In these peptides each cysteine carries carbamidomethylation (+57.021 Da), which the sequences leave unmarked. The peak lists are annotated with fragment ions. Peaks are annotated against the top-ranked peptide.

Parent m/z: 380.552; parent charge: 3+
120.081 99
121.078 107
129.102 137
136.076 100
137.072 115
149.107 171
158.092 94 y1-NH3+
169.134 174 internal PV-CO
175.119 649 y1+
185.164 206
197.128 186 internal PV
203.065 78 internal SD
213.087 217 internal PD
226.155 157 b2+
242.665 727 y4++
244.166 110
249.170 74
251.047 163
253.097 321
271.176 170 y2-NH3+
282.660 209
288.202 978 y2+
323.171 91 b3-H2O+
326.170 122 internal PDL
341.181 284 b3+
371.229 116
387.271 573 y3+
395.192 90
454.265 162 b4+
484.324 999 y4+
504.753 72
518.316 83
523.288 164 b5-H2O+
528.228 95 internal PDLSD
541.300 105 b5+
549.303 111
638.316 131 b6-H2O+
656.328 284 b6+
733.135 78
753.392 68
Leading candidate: KPDLSDPVLR
Probability: 99%
PTMs: none | Monoisotopic mass: 1138.6346 Da | Explained intensity: 73% | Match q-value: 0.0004 | Taxon: Physcomitrium patens | Observed mass: 1138.634 Da | Order not fixed by the main ion series: K1-P2

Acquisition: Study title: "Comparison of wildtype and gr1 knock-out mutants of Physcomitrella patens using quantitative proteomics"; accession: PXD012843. The sample was taken from Physcomitrium patens. Experimental condition: material: protonema; treatment: low light; mixed genotypes: wild type background (plastid roGFP2 sensor line) and gr1 knockout. Peptides were generated by digestion with trypsin. Acquisition: HCD on Q Exactive.